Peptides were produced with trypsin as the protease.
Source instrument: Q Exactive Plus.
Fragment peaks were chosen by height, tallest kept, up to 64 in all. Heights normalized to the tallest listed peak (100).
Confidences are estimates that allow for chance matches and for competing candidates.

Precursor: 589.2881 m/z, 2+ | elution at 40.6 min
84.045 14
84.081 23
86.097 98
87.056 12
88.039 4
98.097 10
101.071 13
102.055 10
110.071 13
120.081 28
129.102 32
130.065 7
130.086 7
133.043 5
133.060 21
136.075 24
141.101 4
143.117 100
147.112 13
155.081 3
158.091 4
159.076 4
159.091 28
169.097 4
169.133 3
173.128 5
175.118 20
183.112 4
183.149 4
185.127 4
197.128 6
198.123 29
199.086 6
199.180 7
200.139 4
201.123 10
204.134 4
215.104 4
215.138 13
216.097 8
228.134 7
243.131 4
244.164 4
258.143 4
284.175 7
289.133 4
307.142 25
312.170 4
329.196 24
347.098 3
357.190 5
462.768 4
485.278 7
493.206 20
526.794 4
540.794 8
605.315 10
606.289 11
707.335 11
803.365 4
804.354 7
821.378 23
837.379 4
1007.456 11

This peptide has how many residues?
It contains 9 residues.

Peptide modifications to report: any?
Yes; carbamidomethylation on the N-terminus and carbamidomethylation on C8.

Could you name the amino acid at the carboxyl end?
Lysine (K).

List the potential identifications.
(cam)-LWNTLGEC(cam)K, probability 0.85; something unlisted, probability 0.15

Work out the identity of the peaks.
147.112 y1; 307.142 y2; 493.206 y4; 606.289 y5; 707.335 y6; 821.378 y7; 1007.456 y8; 357.190 b2; 129.102 y1-H2O; 130.086 y1-NH3; 289.133 y2-H2O; 803.365 y7-H2O; 804.354 y7-NH3; 143.117 a1; 329.196 a2; 197.128 int TL-H2O; 215.138 int TL; 216.097 int NT; 347.098 int GEC(cam); 84.045 E-H2O immonium; 84.081 K-NH3 immonium; 86.097 L/I immonium; 87.056 N immonium; 102.055 E immonium; 133.043 C(cam) immonium; 159.091 W immonium

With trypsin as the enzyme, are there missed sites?
There are none.